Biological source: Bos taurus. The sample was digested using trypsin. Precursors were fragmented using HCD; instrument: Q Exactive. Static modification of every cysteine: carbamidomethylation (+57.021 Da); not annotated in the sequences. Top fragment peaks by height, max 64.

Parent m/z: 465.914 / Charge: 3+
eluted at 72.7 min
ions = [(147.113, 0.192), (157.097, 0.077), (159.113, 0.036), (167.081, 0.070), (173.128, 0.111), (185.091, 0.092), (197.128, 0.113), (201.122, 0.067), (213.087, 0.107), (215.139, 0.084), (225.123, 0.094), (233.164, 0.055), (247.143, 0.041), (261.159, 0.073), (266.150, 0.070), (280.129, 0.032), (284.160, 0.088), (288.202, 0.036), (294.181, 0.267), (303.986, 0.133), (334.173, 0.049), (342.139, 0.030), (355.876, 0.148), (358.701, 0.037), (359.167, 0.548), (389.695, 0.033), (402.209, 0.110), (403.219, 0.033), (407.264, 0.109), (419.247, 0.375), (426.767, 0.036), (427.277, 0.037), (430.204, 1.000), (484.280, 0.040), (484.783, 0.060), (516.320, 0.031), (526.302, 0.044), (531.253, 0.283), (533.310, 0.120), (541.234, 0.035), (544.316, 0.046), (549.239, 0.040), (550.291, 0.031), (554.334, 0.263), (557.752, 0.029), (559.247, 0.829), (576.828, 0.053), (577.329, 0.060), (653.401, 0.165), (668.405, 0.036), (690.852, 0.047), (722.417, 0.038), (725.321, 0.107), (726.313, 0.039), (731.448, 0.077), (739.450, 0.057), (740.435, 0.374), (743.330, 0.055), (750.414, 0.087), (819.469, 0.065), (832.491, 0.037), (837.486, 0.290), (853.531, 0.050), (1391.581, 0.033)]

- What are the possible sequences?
  RSDAEPSVFLFK
Probability: 0.99

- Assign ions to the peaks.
  y1: 147.113
y2: 294.181
y3: 407.264
y4: 554.334
y5: 653.401
y6: 740.435
y7: 837.486
y7²⁺: 419.247
b3: 359.167
b4: 430.204
b5: 559.247
b5²⁺: 280.129
b7: 743.330
y6-H2O: 722.417
y7-H2O: 819.469
b3-NH3: 342.139
b5-H2O: 541.234
b7-H2O: 725.321
a4: 402.209
a5: 531.253
int(PS-CO): 157.097
int(PS-H2O): 167.081
int(PS): 185.091
int(FL-CO): 233.164
int(VF): 247.143
int(FL): 261.159
int(PSV-H2O): 266.150
int(PSV): 284.160
int(SVF): 334.173
int(PSVFL): 544.316

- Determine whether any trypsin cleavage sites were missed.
  1 altogether: after R1.

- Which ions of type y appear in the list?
  y1, y2, y3, y4, y5, y6 and y7.